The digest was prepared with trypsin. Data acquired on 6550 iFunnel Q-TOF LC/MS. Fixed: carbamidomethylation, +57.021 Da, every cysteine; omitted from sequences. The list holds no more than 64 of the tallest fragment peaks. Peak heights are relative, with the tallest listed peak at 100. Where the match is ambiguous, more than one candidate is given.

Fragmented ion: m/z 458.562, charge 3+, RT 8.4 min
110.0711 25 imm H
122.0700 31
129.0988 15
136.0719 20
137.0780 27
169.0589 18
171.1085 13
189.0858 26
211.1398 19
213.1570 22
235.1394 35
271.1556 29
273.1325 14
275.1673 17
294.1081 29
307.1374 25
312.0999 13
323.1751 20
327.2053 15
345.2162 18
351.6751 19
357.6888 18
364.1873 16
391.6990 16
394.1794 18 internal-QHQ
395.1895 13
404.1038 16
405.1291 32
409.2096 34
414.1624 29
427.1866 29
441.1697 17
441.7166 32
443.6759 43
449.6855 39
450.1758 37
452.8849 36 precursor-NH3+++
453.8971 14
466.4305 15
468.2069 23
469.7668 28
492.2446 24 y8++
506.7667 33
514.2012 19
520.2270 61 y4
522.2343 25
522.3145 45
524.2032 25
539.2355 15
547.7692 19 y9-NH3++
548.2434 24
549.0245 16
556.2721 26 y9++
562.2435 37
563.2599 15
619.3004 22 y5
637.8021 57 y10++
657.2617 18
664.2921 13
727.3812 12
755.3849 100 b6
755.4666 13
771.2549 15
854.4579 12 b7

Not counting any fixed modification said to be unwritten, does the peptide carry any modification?
No, there is none to report.

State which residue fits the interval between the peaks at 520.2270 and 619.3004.
The gap comes to 99.0734. The residue that fits is valine (V), residue mass 99.0684.

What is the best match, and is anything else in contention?
VYQHQVVANCR (near certain, 99%)

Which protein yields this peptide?
Serine hydroxymethyltransferase, cytosolic (SHMT1, P34896), residues 326 to 336.

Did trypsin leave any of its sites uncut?
No.

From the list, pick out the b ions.
b6 and b7.